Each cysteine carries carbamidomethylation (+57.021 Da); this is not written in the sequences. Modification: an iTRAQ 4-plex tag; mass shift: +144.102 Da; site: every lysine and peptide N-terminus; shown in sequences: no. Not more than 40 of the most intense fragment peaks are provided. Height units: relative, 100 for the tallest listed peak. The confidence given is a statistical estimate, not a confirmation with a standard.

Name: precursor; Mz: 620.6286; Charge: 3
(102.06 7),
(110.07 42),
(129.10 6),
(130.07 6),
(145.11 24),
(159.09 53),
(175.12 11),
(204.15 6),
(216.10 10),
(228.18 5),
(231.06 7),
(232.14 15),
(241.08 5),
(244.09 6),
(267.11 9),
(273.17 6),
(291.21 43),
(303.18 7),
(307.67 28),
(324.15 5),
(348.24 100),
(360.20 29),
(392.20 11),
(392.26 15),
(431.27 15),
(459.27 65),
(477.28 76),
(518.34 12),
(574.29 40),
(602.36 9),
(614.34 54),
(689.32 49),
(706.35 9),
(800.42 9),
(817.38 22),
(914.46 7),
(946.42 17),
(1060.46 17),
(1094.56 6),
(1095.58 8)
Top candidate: SAGVDDQENWHEGK [firm]
Precursor mass error: -2.7 ppm | Matched intensity: 89% | Cleavages seen: 13 of 13 | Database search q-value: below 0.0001 | Source protein: Cytosol aminopeptidase (Lap3, Q9CPY7) | Location: 105-118 | Species: Mus musculus | Observed mass: 1858.864 Da | Residues whose order the peaks leave open: none
Peaks accounted for:
mz,ion
291.21,y1
348.24,y2
477.28,y3
614.34,y4
307.67,y4++
800.42,y5
914.46,y6
232.14,b1
303.18,b2
360.20,b3
459.27,b4
574.29,b5
689.32,b6
817.38,b7
946.42,b8
1060.46,b9
392.20,y5-NH3++
204.15,a1
431.27,a4
216.10,internal DQ-CO
231.06,internal DD
244.09,internal DQ
267.11,internal HE
324.15,internal WH
102.06,imm. E
110.07,imm. H
159.09,imm. W
145.11,whole tag

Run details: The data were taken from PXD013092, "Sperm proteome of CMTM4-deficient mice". The sample derives from Mus musculus. Sample details: material: sperm; itraq mix: Cmtm4 knockout and wild type. Digestion: trypsin. Instrument | Q Exactive.